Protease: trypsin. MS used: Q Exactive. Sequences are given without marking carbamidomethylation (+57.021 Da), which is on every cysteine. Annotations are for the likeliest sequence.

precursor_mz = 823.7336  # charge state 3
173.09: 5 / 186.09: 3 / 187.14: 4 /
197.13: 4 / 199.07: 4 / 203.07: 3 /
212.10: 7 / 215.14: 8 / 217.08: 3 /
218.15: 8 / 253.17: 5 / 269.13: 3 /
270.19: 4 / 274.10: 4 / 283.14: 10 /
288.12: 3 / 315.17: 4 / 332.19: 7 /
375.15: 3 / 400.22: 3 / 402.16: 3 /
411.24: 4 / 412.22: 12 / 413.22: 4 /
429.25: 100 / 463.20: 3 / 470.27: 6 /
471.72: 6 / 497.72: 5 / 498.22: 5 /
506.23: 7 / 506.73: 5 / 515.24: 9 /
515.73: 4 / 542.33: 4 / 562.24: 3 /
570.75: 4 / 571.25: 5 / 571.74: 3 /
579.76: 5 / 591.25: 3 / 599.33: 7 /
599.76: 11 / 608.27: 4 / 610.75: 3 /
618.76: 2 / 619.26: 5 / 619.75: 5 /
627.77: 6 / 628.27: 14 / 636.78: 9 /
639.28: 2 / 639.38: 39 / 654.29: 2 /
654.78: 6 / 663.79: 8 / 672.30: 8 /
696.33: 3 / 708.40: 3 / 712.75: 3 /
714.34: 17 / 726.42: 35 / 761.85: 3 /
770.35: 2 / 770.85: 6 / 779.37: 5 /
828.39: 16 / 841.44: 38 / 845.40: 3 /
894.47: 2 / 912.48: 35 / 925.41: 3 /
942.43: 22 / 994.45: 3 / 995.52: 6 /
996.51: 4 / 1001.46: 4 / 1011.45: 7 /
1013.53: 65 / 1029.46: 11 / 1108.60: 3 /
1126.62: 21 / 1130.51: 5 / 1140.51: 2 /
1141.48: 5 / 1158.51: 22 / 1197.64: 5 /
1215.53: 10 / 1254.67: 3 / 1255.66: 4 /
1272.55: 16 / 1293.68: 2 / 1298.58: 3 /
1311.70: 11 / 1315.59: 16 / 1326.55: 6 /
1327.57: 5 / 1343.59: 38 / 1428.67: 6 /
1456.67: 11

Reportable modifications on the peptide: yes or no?
No, nothing to report.

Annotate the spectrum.
218.15 y2
332.19 y3
429.25 y4
542.33 y5
639.38 y6
726.42 y7
841.44 y8
912.48 y9
1013.53 y10
1126.62 y11
1197.64 y12
599.33 y12 2+
1254.67 y13
1311.70 y14
270.19 b2
470.27 b4
714.34 b6
828.39 b7
942.43 b8
471.72 b8 2+
1029.46 b9
515.24 b9 2+
1158.51 b10
579.76 b10 2+
1215.53 b11
608.27 b11 2+
1272.55 b12
636.78 b12 2+
1343.59 b13
672.30 b13 2+
1456.67 b14
779.37 b15 2+
315.17 y3-NH3
411.24 y4-H2O
412.22 y4-NH3
894.47 y9-H2O
995.52 y10-H2O
996.51 y10-NH3
1108.60 y11-H2O
1293.68 y14-H2O
253.17 b2-NH3
696.33 b6-H2O
925.41 b8-NH3
463.20 b8-NH3 2+
1011.45 b9-H2O
506.23 b9-H2O 2+
1141.48 b10-NH3
570.75 b10-H2O 2+
571.25 b10-NH3 2+
599.76 b11-NH3 2+
627.77 b12-H2O 2+
628.27 b12-NH3 2+
1326.55 b13-NH3
663.79 b13-NH3 2+
770.35 b15-H2O 2+
770.85 b15-NH3 2+
1001.46 a9
1130.51 a10
1315.59 a13
173.09 TA internal
186.09 NA internal
187.14 LT-CO internal
197.13 LT-H2O internal
199.07 SE-H2O internal
203.07 DS internal
212.10 PN internal
215.14 LT internal
217.08 SE internal
274.10 SEG internal
283.14 PNA internal
288.12 TAD internal
375.15 TADS internal

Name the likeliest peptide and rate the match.
#1 IRAEEDNNSEGGALTADSPLPNAK, probability 0.99

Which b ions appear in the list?
b2, b4, b6, b7, b8, b9, b10, b11, b12, b13, b14 and b15.

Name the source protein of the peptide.
rRNA-processing protein EFG1 (MDCFG202_LOCUS457160, A0A4U9ET81, Gibberella zeae), residues 533 to 556; it is shared, with other genes numbering 1.

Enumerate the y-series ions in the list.
y2, y3, y4, y5, y6, y7, y8, y9, y10, y11, y12, y13 and y14.

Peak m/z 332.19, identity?
What appears at m/z 332.19 is y3, namely the last 3 residues (NAK), charge 1+.